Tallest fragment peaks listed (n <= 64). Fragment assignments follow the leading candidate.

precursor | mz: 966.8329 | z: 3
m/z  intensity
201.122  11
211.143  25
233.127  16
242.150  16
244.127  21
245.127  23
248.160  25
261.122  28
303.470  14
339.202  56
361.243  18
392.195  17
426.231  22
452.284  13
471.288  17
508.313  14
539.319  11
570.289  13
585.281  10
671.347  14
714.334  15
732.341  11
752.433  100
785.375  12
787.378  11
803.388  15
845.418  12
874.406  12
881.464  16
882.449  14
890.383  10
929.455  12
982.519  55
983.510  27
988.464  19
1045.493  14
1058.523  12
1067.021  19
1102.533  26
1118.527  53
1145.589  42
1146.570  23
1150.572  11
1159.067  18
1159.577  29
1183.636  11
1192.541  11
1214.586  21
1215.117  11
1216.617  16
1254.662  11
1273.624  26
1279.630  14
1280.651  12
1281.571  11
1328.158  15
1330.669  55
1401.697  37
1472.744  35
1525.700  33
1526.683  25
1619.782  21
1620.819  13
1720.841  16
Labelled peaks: 248.160: y2, 361.243: y3, 508.313: y4, 752.433: y6, 881.464: y7, 982.519: y8, 1145.589: y9, 1216.617: y10, 1273.624: y11, 1330.669: y12, 1401.697: y13, 1472.744: y14, 1619.782: y15, 1720.841: y16, 929.455: y17^2, 1067.021: y20^2, 1102.533: y21^2, 1159.067: y22^2, 1279.630: y24^2, 1328.158: y25^2, 244.127: b3, 1058.523: y20-17^2, 1150.572: y22-17^2, 1214.586: y23-17^2, 211.143: int. PL, 242.150: int. LQ, 245.127: int. PF, 339.202: int. PLQ, 392.195: int. PFF, 426.231: int. SPLQ, 452.284: int. PLQL, 1159.577: y22^2+i
Best match: GVSPLQLAGAFHTFAAGGAYTEPFFITK, 99%
Calculated mass: 2897.4752 Da
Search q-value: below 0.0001
Taxon: Bacillus atrophaeus

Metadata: Organism of origin: Bacillus atrophaeus ATCC 9372. Sample conditions: strain: ATCC 9372; material: spores; extract: SDS-PAGE single band, trypsin digest. The protease used was trypsin. Instrument used: Q Exactive HF.